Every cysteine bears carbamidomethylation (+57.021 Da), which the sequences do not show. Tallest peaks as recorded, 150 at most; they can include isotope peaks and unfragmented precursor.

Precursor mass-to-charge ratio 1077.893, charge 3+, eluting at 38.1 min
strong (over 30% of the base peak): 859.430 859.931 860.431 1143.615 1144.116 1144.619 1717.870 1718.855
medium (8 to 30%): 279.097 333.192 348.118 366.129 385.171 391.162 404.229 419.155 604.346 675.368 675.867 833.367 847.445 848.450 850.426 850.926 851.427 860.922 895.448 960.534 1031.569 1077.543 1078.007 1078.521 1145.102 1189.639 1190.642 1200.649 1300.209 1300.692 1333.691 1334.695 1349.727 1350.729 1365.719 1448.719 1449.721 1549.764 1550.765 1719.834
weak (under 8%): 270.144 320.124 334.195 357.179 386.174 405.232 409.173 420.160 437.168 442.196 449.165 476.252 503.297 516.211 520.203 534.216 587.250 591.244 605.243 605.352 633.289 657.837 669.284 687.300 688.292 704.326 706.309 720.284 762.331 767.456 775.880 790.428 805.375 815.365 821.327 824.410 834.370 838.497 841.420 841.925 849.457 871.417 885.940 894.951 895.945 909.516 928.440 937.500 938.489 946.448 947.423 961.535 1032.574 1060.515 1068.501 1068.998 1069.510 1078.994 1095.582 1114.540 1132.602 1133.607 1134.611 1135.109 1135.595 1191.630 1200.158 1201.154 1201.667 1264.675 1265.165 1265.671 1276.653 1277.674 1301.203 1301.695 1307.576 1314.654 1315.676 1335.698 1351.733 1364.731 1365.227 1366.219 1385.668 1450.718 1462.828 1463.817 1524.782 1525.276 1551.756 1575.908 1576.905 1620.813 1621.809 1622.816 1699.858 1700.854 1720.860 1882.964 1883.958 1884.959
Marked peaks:
y7: 767.456
y8: 838.497
y9: 909.516
y14: 1349.727
y14 2+: 675.368
y15: 1462.828
y16: 1575.908
y22 2+: 1143.615
y23 2+: 1200.158
y24 2+: 1264.675
y25 2+: 1300.209
y26 2+: 1364.731
b4: 357.179
b6: 633.289
b7: 704.326
b8: 833.367
b9: 946.448
b17: 1882.964
b25 2+: 1276.653
y23-NH3 2+: 1191.630
b8-H2O: 815.365
b9-H2O: 928.440
a8: 805.375
y14 2+ 13C: 675.867
b8 13C: 834.370
y22 2+ 13C: 1144.116
y22 2+ 13C2: 1144.619
y14 13C: 1350.729
y14 13C2: 1351.733
y26 2+ 13C: 1365.227
y26 2+ 13C2: 1365.719
y26 2+ 13C3: 1366.219
y16 13C: 1576.905
b17 13C: 1883.958
b17 13C2: 1884.959
Sequence: AIDGFEAELPPMTHFILPGGTQAASALHLAR - confident
Molecular formula: C146H227N39O42S; Monoisotopic mass: 3230.6547 Da; Share of listed intensity explained: 24%; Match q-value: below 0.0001; Taxon: Myxococcus xanthus; Observed mass: 3230.657 Da
Probable second peptide in the scan: YDSAPATDGSGTALGWTVAWK, charge 2, m/z 1077.51; its peaks: b2 279.097, y2 333.192, b3 366.129, y3 404.229, b4 437.168, y4 503.297, y5 604.346, b7 706.309, y6 790.428, y7 847.445, y8 960.534, y9 1031.569, y11 1189.639, b14 1307.576, y13 1333.691, y14 1448.719, y15 1549.764, y16 1620.813

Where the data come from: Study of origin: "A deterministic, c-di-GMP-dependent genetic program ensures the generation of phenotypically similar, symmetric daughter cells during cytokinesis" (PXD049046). Organism of origin: Myxococcus xanthus. Recorded for this sample: material: cells; treatment: biotin 100 µM and cephalexin 35 µg/ml; time: 4 h; medium: 1% CTT liquid medium; extract: streptavidin enrichment of biotinylated proteins, on-bead tryptic digest. Enzymatic digestion was performed using trypsin. Acquired on Orbitrap Exploris 480 with HCD.